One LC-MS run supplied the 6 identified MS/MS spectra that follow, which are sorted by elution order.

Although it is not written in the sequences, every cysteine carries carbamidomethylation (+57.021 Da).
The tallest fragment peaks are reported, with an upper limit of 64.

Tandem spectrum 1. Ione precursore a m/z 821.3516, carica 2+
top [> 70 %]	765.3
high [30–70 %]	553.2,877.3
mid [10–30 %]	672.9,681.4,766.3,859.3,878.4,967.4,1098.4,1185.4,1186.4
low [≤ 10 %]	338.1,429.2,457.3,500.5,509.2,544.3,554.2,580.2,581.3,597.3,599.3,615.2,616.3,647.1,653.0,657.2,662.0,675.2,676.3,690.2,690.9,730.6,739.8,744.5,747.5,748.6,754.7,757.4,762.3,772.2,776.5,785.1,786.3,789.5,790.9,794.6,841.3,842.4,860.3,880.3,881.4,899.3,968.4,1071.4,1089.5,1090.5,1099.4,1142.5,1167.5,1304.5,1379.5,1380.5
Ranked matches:
- YVGHSMSDPDSQYR | 0.99
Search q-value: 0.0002
Explained peaks: 765.3 -> y(6), 553.2 -> y(4), 877.3 -> b(8), 1185.4 -> y(10), 766.3 -> y(6) isotope, 967.4 -> y(8), 1098.4 -> y(9), 1186.4 -> y(10) isotope, 681.4 -> y(12)-H2O(2+), 859.3 -> b(8)-H2O, 878.4 -> b(8) isotope, 662.0 -> y(11)(2+), 690.2 -> y(12)(2+), 457.3 -> b(4), 880.3 -> y(7), 968.4 -> y(8) isotope, 657.2 -> b(6)-H2O, 1089.5 -> b(10), 1099.4 -> y(9) isotope, 860.3 -> b(8)-H2O isotope, 429.2 -> a(4), 675.2 -> b(6), 544.3 -> b(5), 1167.5 -> y(10)-H2O, 739.8 -> y(13)(2+), 338.1 -> y(2), 554.2 -> y(4) isotope, 1090.5 -> b(10) isotope, 881.4 -> y(7) isotope, 676.3 -> b(6) isotope, 1071.4 -> b(10)-H2O, 762.3 -> b(7), 1379.5 -> y(12), 1304.5 -> b(12), 1380.5 -> y(12) isotope

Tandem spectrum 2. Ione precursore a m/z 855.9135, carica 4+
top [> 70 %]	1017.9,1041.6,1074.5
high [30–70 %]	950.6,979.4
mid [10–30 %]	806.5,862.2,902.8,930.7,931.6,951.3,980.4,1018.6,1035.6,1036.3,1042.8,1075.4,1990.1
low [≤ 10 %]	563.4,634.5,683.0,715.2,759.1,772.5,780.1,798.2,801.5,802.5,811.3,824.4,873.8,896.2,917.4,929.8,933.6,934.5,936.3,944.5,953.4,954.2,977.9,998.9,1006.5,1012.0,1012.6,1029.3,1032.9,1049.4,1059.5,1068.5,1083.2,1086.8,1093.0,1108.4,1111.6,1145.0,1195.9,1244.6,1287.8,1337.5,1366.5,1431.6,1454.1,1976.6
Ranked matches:
- VTVADSGSSNTTNLASKNDKPETAVANNAASEEK | 0.90
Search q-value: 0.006
Explained peaks: 1041.6 -> y(31)(3+), 1074.5 -> y(32)(3+), 1017.9 -> y(30)(3+), 950.6 -> y(28)(3+), 979.4 -> y(29)(3+), 1036.3 -> b(21)-NH3(2+), 862.2 -> y(8), 933.6 -> y(9), 780.1 -> y(15)(2+), 934.5 -> y(9) isotope, 1244.6 -> b(25)(2+), 563.4 -> y(5), 1337.5 -> b(27)(2+), 634.5 -> y(6)

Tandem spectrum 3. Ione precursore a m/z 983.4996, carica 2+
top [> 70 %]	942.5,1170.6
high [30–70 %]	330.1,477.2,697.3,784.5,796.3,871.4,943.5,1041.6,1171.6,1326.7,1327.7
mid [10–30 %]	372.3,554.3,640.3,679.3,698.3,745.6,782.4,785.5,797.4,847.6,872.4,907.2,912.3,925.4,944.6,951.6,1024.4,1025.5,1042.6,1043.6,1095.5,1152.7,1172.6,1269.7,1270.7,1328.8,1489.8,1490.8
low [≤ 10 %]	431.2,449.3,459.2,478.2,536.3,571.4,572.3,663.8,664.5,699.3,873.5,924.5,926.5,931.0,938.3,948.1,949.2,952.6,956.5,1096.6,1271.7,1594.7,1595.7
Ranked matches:
- (ac)-TEGFYGVEVASGQQVKPK | 0.99
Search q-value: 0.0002
Explained peaks: 942.5 -> y(9), 1170.6 -> y(11), 1171.6 -> y(11) isotope, 1041.6 -> y(10), 943.5 -> y(9) isotope, 1326.7 -> y(13), 1327.7 -> y(13) isotope, 871.4 -> y(8), 477.2 -> b(4), 330.1 -> b(3), 784.5 -> y(7), 697.3 -> b(6), 796.3 -> b(7), 872.4 -> y(8) isotope, 640.3 -> b(5), 1489.8 -> y(14), 1042.6 -> y(10) isotope, 847.6 -> y(16)(2+), 925.4 -> b(8), 1490.8 -> y(14) isotope, 745.6 -> y(14)(2+), 1024.4 -> b(9), 1269.7 -> y(12), 907.2 -> b(8)-H2O, 679.3 -> b(6)-H2O, 1270.7 -> y(12) isotope, 372.3 -> y(3), 698.3 -> b(6) isotope, 797.4 -> b(7) isotope, 1025.5 -> b(9) isotope, 1095.5 -> b(10), 785.5 -> y(7) isotope, 478.2 -> b(4) isotope, 449.3 -> a(4), 924.5 -> y(9)-H2O, 1594.7 -> b(15), 459.2 -> b(4)-H2O, 663.8 -> y(13)(2+), 926.5 -> b(8) isotope, 1595.7 -> b(15) isotope, 1096.6 -> b(10) isotope

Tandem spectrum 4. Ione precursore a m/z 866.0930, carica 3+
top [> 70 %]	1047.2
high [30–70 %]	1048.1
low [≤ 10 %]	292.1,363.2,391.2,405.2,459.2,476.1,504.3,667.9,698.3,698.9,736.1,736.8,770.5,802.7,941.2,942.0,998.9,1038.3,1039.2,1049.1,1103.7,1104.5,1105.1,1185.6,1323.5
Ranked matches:
- VGAYIPDCCLLGGIHAEGPVINDR | 0.90
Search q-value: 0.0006
Explained peaks: 1047.2 -> y(19)(2+), 1103.7 -> y(20)(2+), 941.2 -> y(17)(2+), 504.3 -> b(5), 391.2 -> b(4)

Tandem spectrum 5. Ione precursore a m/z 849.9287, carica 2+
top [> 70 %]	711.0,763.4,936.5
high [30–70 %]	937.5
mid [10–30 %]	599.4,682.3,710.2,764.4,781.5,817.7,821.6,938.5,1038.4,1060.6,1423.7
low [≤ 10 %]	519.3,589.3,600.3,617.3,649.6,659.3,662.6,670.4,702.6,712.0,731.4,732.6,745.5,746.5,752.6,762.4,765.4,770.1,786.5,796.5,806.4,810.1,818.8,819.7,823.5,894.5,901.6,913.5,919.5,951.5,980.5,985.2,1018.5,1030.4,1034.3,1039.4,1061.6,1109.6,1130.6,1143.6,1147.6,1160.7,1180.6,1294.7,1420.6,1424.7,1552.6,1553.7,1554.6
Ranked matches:
- AYFGLLRDPFNEEK | 0.99
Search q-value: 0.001
Explained peaks: 936.5 -> b(8), 763.4 -> y(6), 937.5 -> b(8) isotope, 764.4 -> y(6) isotope, 821.6 -> b(7), 1423.7 -> b(12), 1424.7 -> b(12) isotope, 919.5 -> b(8)-NH3, 519.3 -> y(4), 1180.6 -> b(10), 746.5 -> y(6)-NH3, 745.5 -> y(6)-H2O, 1294.7 -> b(11), 1130.6 -> y(9)-NH3, 1147.6 -> y(9)

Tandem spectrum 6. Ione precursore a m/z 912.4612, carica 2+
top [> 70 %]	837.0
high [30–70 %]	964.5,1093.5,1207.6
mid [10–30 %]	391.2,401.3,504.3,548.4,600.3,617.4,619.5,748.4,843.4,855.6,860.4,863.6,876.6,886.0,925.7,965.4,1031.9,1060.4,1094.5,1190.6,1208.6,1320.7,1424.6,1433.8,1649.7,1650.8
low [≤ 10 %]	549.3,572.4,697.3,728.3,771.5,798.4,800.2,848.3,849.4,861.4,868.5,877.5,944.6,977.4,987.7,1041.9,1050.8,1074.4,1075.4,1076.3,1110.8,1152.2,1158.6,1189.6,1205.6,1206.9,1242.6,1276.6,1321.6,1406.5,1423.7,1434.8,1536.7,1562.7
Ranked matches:
- NFELLNETDEAFLIR | 0.99
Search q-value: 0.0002
Explained peaks: 1207.6 -> y(10), 964.5 -> y(8), 1093.5 -> y(9), 1208.6 -> y(10) isotope, 548.4 -> y(4), 1320.7 -> y(11), 863.6 -> y(7), 748.4 -> y(6), 843.4 -> b(7)-NH3, 401.3 -> y(3), 965.4 -> y(8) isotope, 619.5 -> y(5), 1650.8 -> b(14) isotope, 1649.7 -> b(14), 504.3 -> b(4), 860.4 -> b(7), 1190.6 -> y(10)-NH3, 600.3 -> b(5)-NH3, 855.6 -> y(14)(2+), 1094.5 -> y(9) isotope, 391.2 -> b(3), 617.4 -> b(5), 1433.8 -> y(12), 1276.6 -> b(11), 1423.7 -> b(12), 861.4 -> b(7) isotope, 1189.6 -> y(10)-H2O, 1562.7 -> y(13), 1434.8 -> y(12) isotope, 1406.5 -> b(12)-NH3, 1321.6 -> y(11) isotope, 1536.7 -> b(13), 549.3 -> y(4) isotope, 1205.6 -> b(10)

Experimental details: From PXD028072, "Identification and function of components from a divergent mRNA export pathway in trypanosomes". Material from Trypanosoma cruzi Dm28c was analysed. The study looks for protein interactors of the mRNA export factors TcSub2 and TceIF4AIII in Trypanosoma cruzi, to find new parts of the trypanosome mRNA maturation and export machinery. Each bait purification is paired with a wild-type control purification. Affinity-purified proteins were run into 4–12% NuPAGE gel, silver-stained, excised and digested in-gel with trypsin; peptides were analysed by nano LC-MS/MS on C18 with an Orbitrap (data-dependent CID). Cleaved with trypsin. Recorded on LTQ Orbitrap XL ETD. MS2 resolution: low (0.5 m/z tolerance).